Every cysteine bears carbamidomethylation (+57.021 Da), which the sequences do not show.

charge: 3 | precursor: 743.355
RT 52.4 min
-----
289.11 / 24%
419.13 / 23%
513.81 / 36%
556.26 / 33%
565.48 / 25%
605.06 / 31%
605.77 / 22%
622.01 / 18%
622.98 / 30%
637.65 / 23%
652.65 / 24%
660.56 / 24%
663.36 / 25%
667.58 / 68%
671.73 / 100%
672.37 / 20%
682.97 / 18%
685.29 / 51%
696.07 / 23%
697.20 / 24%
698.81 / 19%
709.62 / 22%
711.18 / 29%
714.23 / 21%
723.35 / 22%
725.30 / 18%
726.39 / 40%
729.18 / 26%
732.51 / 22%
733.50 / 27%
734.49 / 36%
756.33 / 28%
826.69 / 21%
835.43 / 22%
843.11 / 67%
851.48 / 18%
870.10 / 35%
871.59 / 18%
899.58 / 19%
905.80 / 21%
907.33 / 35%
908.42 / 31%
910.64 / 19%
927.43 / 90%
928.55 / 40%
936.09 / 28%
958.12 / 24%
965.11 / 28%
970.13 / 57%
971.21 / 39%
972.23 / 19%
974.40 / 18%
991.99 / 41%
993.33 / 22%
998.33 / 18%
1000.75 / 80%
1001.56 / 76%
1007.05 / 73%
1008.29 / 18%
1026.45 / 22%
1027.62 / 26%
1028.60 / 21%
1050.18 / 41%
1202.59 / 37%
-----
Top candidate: VEADCRATLGEVGNAEHMLR, probability 99%
Mods: only the fixed ones
Theoretical neutral mass: 2227.0474 Da
Intensity explained: 31%
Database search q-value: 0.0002
Fragment assignments: {"y8": 927.43, "y18²⁺": 1000.75, "y18³⁺": 667.58, "y5": 685.29, "y8 M+1": 928.55, "b11": 1202.59, "y9²⁺": 513.81, "y16²⁺": 907.33, "y4": 556.26, "y17²⁺": 965.11, "y6": 756.33, "b19²⁺": 1027.62, "y12²⁺": 663.36, "y3": 419.13, "y9": 1026.45, "b6-NH3 or y13²⁺": 714.23}

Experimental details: Digestion was done with trypsin. Spectra were recorded on LTQ Orbitrap Elite using CID fragmentation. Fragment masses are of low resolution, good to about 0.5 m/z.